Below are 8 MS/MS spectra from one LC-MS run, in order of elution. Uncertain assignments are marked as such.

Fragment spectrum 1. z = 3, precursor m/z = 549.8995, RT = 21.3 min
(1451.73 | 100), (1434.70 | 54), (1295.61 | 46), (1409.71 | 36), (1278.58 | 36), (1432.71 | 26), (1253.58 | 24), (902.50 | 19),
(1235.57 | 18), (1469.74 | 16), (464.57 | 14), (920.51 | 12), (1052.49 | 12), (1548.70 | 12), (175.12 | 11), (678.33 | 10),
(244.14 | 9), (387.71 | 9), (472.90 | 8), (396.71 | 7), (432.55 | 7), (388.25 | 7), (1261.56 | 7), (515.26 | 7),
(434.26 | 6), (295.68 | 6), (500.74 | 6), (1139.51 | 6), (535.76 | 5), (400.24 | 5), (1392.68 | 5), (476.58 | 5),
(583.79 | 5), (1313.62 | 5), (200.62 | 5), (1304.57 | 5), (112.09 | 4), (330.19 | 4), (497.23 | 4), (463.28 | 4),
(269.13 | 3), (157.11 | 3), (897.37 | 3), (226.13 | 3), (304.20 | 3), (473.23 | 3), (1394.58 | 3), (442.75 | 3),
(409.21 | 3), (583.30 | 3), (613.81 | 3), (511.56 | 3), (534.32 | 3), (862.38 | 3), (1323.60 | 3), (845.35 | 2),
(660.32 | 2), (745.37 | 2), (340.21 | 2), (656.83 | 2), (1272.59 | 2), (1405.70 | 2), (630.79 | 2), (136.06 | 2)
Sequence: (+304.21)-ERS(+79.97)DYDRS(+79.97)R
Match confidence: good, 90%
Error: -0.5 ppm | Order not shown by the fragments: S3-S8
Fragment matches: imm. R-NH3 112.09, y1-H2O 157.11, y1 175.12, y3-H3PO4²⁺ 200.62, y2-H3PO4 244.14, b2²⁺ 295.68, b3-H3PO4²⁺ 330.19, b4-H3PO4²⁺ 387.71, y3-H3PO4 400.24, b1 434.26, y5-H3PO4 678.33, b6-H3PO4 1052.49

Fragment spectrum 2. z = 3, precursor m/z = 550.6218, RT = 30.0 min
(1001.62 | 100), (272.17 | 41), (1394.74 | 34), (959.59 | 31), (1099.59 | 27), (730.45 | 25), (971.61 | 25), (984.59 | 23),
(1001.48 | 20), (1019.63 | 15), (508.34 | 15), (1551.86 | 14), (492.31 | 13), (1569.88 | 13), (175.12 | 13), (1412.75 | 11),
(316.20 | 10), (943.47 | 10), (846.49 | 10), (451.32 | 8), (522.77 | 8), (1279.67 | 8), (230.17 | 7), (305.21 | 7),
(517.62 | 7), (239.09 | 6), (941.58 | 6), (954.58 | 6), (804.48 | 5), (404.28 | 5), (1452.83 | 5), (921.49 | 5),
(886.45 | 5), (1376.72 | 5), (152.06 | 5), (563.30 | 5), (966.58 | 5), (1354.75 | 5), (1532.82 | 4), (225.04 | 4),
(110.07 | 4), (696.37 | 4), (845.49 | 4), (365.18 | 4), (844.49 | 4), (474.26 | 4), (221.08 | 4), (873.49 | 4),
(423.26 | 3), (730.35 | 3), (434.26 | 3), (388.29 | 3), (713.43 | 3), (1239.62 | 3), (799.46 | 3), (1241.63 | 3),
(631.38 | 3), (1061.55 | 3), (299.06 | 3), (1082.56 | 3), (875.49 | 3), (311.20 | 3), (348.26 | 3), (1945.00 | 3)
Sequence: (+304.21)-SRT(+79.97)PSNDGK(+304.21)
Match confidence: tentative, 55%
Not ruled out: (+304.21)-S(+79.97)RTPSNDGK(+304.21) (speculative, 35%)
The doubt is over which residue is modified.
Fragment matches for the leading candidate: tag ion 305.21, b3-H3PO4²⁺ 316.20, b3²⁺ 365.18, y1 451.32, y2 508.34, b7-H3PO4²⁺ 522.77, b3-H3PO4 631.38, y6 921.49

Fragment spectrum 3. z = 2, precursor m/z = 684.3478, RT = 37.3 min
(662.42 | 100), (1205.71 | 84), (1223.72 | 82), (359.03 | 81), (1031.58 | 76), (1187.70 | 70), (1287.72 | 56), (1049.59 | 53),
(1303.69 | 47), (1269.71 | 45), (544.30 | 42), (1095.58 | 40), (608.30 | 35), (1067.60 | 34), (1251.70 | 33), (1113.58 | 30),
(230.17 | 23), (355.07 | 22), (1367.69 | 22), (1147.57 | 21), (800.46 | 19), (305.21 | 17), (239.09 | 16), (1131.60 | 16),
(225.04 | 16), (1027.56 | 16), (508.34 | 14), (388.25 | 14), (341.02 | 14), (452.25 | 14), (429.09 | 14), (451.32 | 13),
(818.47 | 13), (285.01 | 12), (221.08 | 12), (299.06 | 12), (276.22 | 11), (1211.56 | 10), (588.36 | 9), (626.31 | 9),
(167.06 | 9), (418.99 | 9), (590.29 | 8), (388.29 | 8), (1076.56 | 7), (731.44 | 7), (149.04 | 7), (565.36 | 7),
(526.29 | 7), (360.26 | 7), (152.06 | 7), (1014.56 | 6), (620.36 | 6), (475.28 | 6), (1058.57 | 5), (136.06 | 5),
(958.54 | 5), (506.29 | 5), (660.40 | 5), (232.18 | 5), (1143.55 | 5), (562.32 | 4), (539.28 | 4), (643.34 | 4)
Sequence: (+304.21)-M(+15.99)SS(+79.97)PGGK(+304.21)
Match confidence: good, 90%
Error: -0.2 ppm | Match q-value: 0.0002 | Order not shown by the fragments: none
Fragment matches: tag ion 305.21, y1 451.32, b1 452.25, b2-CH4SO 475.28, y2 508.34, b2 539.28, y3 565.36, b3-H3PO4 608.30, y4 662.42, y5-H3PO4 731.44, y6-H3PO4 818.47, prec 1367.69

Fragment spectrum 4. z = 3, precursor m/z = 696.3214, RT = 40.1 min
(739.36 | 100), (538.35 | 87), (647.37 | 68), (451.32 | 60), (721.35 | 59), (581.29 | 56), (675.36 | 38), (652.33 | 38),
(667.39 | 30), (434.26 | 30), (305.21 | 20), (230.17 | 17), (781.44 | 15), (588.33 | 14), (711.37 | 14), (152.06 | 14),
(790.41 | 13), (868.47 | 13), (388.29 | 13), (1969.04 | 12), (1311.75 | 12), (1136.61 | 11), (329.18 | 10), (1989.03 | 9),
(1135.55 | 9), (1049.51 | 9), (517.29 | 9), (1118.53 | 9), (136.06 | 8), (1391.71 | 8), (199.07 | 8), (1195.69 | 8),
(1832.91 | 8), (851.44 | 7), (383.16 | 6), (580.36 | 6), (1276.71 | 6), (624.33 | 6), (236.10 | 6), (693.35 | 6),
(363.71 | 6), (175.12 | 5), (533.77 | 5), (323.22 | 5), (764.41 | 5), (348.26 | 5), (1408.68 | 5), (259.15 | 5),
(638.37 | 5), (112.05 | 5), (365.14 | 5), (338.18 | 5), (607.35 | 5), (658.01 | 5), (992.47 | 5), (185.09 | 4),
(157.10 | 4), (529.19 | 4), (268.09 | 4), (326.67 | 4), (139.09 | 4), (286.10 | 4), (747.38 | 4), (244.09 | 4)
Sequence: (+304.21)-EM(+15.99)ASPSS(+79.97)ESNESK(+304.21)
Match confidence: fair, 65%
Not ruled out: (+304.21)-EM(+15.99)ASPS(+79.97)SESNESK(+304.21) (speculative, 30%)
The doubt is over which residue is modified.
Fragment matches for the leading candidate: int. SP-CO 157.10, int. SP 185.09, int. NE 244.09, tag ion 305.21, b1 434.26, y1 451.32, b2-CH4SO 517.29, y7-H3PO4²⁺ 533.77, y2 538.35, b2 581.29, b3-CH4SO 588.33, a3 624.33, b3 652.33, y3 667.39, b4-CH4SO 675.36, a4 711.37, b4-H2O 721.35, b4 739.36, y4-NH3 764.41, y4 781.44, y5-NH3 851.44, y5 868.47, b7-H3PO4 992.47, y11-H3PO4 1408.68

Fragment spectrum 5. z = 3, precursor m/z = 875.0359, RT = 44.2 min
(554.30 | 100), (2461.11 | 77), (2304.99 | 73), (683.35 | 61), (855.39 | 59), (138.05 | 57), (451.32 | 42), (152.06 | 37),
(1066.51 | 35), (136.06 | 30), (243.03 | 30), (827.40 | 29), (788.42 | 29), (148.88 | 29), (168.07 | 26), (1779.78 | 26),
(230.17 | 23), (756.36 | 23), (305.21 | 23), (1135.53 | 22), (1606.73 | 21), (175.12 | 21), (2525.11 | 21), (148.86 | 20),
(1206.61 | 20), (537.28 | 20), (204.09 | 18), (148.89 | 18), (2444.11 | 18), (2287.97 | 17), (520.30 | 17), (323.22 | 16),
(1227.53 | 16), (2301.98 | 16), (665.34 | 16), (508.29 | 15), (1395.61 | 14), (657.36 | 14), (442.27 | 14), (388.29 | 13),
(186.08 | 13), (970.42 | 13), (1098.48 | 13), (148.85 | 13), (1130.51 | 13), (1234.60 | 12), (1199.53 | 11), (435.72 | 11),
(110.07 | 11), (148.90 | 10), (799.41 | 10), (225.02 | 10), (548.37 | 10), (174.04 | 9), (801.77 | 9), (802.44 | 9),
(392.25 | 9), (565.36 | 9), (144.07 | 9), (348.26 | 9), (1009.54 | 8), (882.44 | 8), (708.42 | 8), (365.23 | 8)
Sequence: (+304.21)-M(+15.99)REDYDS(+79.97)VEQDGDEPGPQR
Match confidence: firm, 99%
Error: -0.3 ppm | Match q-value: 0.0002 | Order not shown by the fragments: M1-D6, S7-V8, G12-D13, P15-Q18
Fragment matches: y1 175.12, tag ion 305.21, y5-NH3 537.28, y5 554.30, y6-H2O 665.34, y6 683.35, b4-CH4SO 788.42, y8 855.39, y9 970.42, b6-CH4SO 1066.51, y10 1098.48, b6 1130.51, b7-H3PO4 1199.53, y11 1227.53, y13-H3PO4 1395.61

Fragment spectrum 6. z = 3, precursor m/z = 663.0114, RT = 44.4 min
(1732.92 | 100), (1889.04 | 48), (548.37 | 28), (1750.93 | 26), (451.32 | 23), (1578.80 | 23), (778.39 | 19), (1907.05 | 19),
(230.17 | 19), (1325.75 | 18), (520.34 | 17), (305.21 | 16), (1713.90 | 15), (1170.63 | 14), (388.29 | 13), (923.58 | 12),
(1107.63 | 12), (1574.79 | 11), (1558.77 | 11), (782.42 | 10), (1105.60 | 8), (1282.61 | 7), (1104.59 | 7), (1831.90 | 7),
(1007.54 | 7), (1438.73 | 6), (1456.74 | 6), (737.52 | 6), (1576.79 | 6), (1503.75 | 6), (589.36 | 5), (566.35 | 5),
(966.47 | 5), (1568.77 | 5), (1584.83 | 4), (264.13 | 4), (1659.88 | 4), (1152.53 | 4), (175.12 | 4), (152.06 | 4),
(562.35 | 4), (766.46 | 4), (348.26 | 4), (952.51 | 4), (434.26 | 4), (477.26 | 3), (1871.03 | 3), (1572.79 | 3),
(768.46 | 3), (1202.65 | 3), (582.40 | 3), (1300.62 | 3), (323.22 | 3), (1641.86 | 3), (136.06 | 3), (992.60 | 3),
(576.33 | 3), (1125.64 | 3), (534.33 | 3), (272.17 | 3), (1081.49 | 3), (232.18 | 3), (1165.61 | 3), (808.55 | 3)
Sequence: (+304.21)-K(+304.21)ADS(+79.97)DSEDK(+304.21)
Match confidence: fair, 75%
Not ruled out: (+304.21)-K(+304.21)ADSDS(+79.97)EDK(+304.21) (speculative, 15%)
The doubt is over which residue is modified.
Fragment matches for the leading candidate: tag ion 305.21, y1 451.32, y2 566.35, b1 737.52, y4 782.42, b2 808.55, b3 923.58, y6-H3PO4 966.47, b4-H3PO4 992.60, y7-H3PO4 1081.49, b5-H3PO4 1107.63, y8-H3PO4 1152.53, b8-H3PO4 1438.73

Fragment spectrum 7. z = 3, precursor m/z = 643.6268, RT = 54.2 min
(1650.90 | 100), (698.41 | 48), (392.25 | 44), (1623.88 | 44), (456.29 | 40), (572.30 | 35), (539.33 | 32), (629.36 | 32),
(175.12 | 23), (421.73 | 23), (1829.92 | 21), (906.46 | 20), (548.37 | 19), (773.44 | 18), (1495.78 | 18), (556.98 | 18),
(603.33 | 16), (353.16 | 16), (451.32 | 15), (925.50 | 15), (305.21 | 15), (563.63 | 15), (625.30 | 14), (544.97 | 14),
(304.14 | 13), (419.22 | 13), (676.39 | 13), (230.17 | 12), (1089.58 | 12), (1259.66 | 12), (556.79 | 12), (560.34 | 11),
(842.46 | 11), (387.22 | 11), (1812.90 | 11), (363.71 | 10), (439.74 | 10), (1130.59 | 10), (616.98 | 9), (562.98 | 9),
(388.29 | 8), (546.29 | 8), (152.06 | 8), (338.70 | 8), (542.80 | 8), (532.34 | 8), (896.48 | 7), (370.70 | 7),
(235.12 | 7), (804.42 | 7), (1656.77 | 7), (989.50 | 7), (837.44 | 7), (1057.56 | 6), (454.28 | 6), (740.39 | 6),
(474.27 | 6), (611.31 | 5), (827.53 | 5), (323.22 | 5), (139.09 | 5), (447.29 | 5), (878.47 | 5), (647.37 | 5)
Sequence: (+304.21)-SPAS(+79.97)PTS(+79.97)PHM(+15.99)PALR
Match confidence: fair, 70%
Not ruled out: (+304.21)-SPASPT(+79.97)S(+79.97)PHM(+15.99)PALR (speculative, 30%)
The doubt is over which residue is modified.
Fragment matches for the leading candidate: y1 175.12, tag ion 305.21, y6-CH4SO²⁺ 338.70, y6²⁺ 370.70, y7-CH4SO²⁺ 387.22, b1 392.25, y7²⁺ 419.22, y4 456.29, a3 532.34, y5-CH4SO 539.33, b3 560.34, y5 603.33, b4-H3PO4 629.36, y6-CH4SO 676.39, y6 740.39, y7-CH4SO 773.44, y7 837.44, y8-H3PO4 906.46, b13-H3PO4 1656.77

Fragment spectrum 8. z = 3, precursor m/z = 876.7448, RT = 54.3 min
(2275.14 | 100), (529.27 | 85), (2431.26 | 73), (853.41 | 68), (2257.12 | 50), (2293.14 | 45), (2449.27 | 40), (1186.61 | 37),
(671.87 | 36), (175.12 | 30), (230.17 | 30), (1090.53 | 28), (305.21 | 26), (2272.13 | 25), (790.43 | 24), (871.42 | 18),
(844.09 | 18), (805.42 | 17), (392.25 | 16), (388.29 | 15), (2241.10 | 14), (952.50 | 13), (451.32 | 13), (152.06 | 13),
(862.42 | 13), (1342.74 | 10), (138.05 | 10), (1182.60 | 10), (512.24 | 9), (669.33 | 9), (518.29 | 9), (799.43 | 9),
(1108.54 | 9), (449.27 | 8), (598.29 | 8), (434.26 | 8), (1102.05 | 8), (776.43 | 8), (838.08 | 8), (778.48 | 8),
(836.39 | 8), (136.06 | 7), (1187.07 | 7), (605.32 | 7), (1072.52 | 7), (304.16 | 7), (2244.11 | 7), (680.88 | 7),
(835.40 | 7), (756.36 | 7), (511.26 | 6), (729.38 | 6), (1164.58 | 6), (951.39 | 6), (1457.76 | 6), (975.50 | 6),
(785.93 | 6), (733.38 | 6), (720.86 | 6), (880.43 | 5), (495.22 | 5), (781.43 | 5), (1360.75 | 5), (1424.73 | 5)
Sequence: (+304.21)-SGS(+79.97)SQELDGK(+304.21)PSAS(+79.97)PQER
Match confidence: fair, 65%
Not ruled out: (+304.21)-SGSS(+79.97)QELDGK(+304.21)PSAS(+79.97)PQER (speculative, 35%)
The doubt is over which residue is modified.
Fragment matches for the leading candidate: y1 175.12, y2 304.16, tag ion 305.21, b1 392.25, b2 449.27, y4-H2O 511.26, y4-NH3 512.24, b3-H3PO4 518.29, y4 529.27, y5-H3PO4 598.29, b4-H3PO4 605.32, y6-H3PO4 669.33, y10-H3PO4²⁺ 671.87, y10²⁺ 720.86, y11-H3PO4²⁺ 729.38, b5-H3PO4 733.38, y7-H3PO4 756.36, y12-H3PO4²⁺ 785.93, b10-H3PO4²⁺ 790.43, prec-H3PO4³⁺ 844.09, y8-H3PO4 853.41, b6-H3PO4 862.42, y8 951.39, b7-H3PO4 975.50, b8-H3PO4 1090.53, y10-H3PO4 1342.74, y11-H3PO4 1457.76

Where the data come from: Origin (species): Mus musculus. Recorded for this sample: material: chondrocytes; extract: phosphopeptide enriched (Fe-NTA); fraction: 08. The protease used was trypsin. The mass spectrometer used for acquisition was Orbitrap Fusion Lumos.